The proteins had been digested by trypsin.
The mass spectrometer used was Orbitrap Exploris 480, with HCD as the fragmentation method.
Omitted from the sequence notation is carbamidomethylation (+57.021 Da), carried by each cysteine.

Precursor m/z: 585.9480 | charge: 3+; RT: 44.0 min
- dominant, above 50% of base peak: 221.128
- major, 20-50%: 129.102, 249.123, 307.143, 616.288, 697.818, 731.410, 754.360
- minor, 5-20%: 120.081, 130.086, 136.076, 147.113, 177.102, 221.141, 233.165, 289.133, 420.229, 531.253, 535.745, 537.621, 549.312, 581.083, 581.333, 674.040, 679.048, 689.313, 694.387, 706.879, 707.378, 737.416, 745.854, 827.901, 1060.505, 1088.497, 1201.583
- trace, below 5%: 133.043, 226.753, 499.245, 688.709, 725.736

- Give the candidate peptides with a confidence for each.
  TFLYGARHECTICK
Confidence in the match: high

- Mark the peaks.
  immonium F at 120.08 | y1-H2O at 129.10 | y1-NH3 at 130.09 | immonium C(cam) at 133.04 | immonium Y at 136.08 | y1 at 147.11 | a2 at 221.13 | b2 at 249.12 | y2-H2O at 289.13 | y2 at 307.14 | y3 at 420.23 | y10++ at 616.29 | y11++ at 697.82 | y12-NH3++ at 745.85 | y12++ at 754.36 | y13++ at 827.90

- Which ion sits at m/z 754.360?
  At m/z 754.360: y12++, corresponding to the last 12 residues (LYGARHECTICK), charge 2+.

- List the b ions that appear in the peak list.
  b2.